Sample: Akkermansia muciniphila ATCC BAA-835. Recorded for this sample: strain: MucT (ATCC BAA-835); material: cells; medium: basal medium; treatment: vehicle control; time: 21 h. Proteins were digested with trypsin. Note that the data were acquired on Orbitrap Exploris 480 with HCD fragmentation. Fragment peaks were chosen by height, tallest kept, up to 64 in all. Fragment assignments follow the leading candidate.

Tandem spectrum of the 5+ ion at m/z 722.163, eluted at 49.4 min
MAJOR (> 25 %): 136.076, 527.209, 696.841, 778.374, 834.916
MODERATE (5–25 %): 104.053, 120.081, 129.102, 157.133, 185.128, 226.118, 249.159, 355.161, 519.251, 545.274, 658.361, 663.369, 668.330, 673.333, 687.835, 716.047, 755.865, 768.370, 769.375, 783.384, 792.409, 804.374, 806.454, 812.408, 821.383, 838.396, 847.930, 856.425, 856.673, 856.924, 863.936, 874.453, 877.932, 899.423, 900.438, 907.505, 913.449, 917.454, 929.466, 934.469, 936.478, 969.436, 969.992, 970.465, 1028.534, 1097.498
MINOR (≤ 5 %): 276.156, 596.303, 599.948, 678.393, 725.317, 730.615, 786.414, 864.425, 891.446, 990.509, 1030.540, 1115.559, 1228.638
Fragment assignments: y2 +EK at 276.156, y6 at 663.369, y7 +E at 792.409, y8 +H at 929.466, y9 +V at 1028.534, y12++ +GSY at 668.330, y13++ +G at 696.841, y14++ +Y at 778.374, y14+++ at 519.251, y15++ +L at 834.916, y16++ +I at 891.446, b2 +AL at 185.128, b6 at 596.303, b16++ at 847.930, b17++ +M at 913.449, b18++ +I at 969.992, y1-H2O at 129.102, y13-H2O++ at 687.835, y14-H2O++ at 769.375, a2 at 157.133, internal PQ at 226.118, internal PQE at 355.161, internal PQEGD at 527.209, imm. M at 104.053, imm. Y at 136.076
Candidates, best first:
  ALPQEGDPTLMQKIGDMILYGGSYVHETASKEK | 90%
Chemical formula: C158H252N40O52S2; Source protein: Signal peptidase I (Amuc_1465, B2UL14); Organism: Akkermansia muciniphila; Observed mass: 3605.779 Da; Residues the ladder does not order: A1-L2, P3-G6, D7-D16, G22-Y24, T28-K31, E32-K33